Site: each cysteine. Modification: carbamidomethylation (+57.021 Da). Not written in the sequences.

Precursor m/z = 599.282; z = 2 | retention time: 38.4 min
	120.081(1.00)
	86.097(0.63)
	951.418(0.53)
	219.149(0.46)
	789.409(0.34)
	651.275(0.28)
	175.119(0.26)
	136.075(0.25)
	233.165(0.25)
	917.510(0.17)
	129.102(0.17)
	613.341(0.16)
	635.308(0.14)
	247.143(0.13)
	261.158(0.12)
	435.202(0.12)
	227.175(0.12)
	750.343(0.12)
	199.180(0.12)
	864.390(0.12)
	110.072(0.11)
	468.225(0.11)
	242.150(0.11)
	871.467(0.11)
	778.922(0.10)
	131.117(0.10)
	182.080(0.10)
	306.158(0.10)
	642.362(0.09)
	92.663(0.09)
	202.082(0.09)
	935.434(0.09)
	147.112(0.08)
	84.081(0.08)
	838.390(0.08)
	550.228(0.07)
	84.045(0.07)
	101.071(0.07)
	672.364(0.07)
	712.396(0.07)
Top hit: VFSNVTDEMR (99%)
Modifications: none | Calculated mass: 1196.5496 Da | Matched intensity: 46% | Cleavages seen: 8 of 9 | Protein's organism: Homo sapiens
Assigned peaks: immonium E-H2O (84.045) | immonium F (120.081) | y1 (175.119) | internal SN (202.082) | a2 (219.149) | b2 (247.143) | y2 (306.158) | y3 (435.202) | y4 (550.228) | y5 (651.275) | y6 (750.343) | y7 (864.390) | y8 (951.418)

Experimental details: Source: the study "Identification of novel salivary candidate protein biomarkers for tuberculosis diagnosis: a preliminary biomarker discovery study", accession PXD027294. The sample derives from Homo sapiens. Sample details: material: saliva. For digestion, trypsin was used. Fragment spectra were generated by HCD and measured on Q Exactive.